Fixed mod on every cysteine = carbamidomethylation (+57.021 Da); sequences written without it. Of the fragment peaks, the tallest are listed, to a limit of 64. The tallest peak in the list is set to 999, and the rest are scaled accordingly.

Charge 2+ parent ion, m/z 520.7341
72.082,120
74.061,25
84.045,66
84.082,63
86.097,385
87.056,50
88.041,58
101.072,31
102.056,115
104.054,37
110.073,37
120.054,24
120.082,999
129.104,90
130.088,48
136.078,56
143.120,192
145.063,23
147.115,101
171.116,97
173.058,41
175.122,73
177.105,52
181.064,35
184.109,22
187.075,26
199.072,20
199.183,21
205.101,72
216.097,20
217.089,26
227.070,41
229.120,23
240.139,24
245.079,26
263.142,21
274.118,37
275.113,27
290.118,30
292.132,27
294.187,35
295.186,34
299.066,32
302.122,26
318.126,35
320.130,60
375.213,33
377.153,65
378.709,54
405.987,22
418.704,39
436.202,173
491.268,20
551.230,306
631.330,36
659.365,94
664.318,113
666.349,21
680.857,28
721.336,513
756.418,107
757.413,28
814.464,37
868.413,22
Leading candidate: DGFGIDTCR
Reliability: 0.99
Modifications: only the fixed ones; Formula: C42H65N13O16S; Theoretical neutral mass: 1039.4393 Da; Precursor mass error: +13.8 ppm; Explained intensity: 65%; Bonds covered: 6 of 8; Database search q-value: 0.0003; Protein match: Calpain small subunit 1 (CAPNS1, P04632); Protein positions: 137-145; Organism: Homo sapiens; Order not shown by the fragments: D1-G2, T7-C8
Annotation:
74.06 imm T
86.10 imm L/I
88.04 a1
120.08 imm F
143.12 int. GI-CO
145.06 a2
171.12 int. GI
173.06 b2
175.12 y1
177.11 int. GF-CO
205.10 int. GF
229.12 int. ID
292.13 a3
302.12 b3-H2O
318.13 y2-NH3
320.13 b3
377.15 b4
436.20 y3
551.23 y4
664.32 y5
721.34 y6
868.41 y7

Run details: The sample comes from Homo sapiens. Sample details: strain: HK-2; material: cells. Cleaved with trypsin. Instrument = Q Exactive; fragmentation = HCD.